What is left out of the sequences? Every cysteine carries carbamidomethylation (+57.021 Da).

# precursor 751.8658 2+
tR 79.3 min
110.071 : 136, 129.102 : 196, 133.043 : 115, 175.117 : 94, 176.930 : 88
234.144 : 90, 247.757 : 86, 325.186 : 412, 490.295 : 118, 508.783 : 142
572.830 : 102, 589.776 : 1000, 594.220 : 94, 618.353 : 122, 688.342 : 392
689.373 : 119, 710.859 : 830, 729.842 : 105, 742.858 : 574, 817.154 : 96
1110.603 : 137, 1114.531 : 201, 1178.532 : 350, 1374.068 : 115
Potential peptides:
1. QPVPSNM(ox)DQTLTR	highly likely
PTMs: oxidation on M7; Elemental formula: C61H103N19O23S; Calculated mass: 1501.7195 Da; From protein: Uncharacterized protein (TRIADDRAFT_60231, B3S7N2); Position in protein: 58-70; Measured neutral mass: 1501.717 Da; Residues whose order the peaks leave open: Q1-V3, P4-D8, T10-T12
Annotated peaks: 589.776 is y10^2 | 742.858 is prec-H2O^2 | 325.186 is b3 | 1178.532 is y10 | 618.353 is y5 | 490.295 is y4 | 175.117 is y1

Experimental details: The sample originates from Trichoplax sp. H2. Digestion: trypsin. The mass spectrometer used was Q Exactive, with HCD as the fragmentation method.